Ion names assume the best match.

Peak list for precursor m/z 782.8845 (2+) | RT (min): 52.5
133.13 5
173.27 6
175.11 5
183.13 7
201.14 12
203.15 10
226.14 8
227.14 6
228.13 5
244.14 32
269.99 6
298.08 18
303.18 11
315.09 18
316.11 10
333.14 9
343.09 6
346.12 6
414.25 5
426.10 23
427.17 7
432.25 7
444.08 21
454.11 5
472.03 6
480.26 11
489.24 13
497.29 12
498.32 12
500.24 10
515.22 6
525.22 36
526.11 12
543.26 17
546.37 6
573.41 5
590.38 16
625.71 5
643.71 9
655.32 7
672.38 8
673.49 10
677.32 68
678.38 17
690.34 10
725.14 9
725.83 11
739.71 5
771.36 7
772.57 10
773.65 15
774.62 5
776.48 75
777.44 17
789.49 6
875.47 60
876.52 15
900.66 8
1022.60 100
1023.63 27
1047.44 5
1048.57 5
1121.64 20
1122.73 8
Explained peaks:
* 175.11 = y(1)
* 183.13 = b(2)-H2O
* 201.14 = b(2)
* 298.08 = b(3)-H2O
* 303.18 = y(3)
* 316.11 = b(3)
* 414.25 = y(4)-H2O
* 426.10 = b(4)-H2O
* 432.25 = y(4)
* 444.08 = b(4)
* 489.24 = y(5)
* 515.22 = a(5)
* 525.22 = b(5)-H2O
* 526.11 = b(5)-H2O isotope
* 543.26 = b(5)
* 573.41 = y(6)-NH3
* 590.38 = y(6)
* 672.38 = b(6)-H2O
* 677.32 = y(7)
* 678.38 = y(7) isotope
* 690.34 = b(6)
* 771.36 = b(7)-H2O
* 776.48 = y(8)
* 777.44 = y(8) isotope
* 789.49 = b(7)
* 875.47 = y(9)
* 876.52 = y(9) isotope
* 1022.60 = y(10)
* 1023.63 = y(10) isotope
* 1048.57 = a(10)
* 1121.64 = y(11)
* 1122.73 = y(11) isotope
Match: EADQVFVVSTGEGAR
Assignment confidence: very strong
Also possible: none found
PTMs: none
Elemental formula: C66H105N19O25
Calculated monoisotopic mass: 1563.7529 Da

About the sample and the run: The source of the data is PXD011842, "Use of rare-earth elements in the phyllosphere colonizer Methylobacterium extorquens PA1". Sample organism: Methylorubrum extorquens PA1. Conditions of this sample: strain: PA1; material: bacterial cells. The proteins were cleaved with trypsin. Tandem mass spectra were obtained on Orbitrap Fusion by means of HCD fragmentation. Fragment tolerance: 0.5 m/z.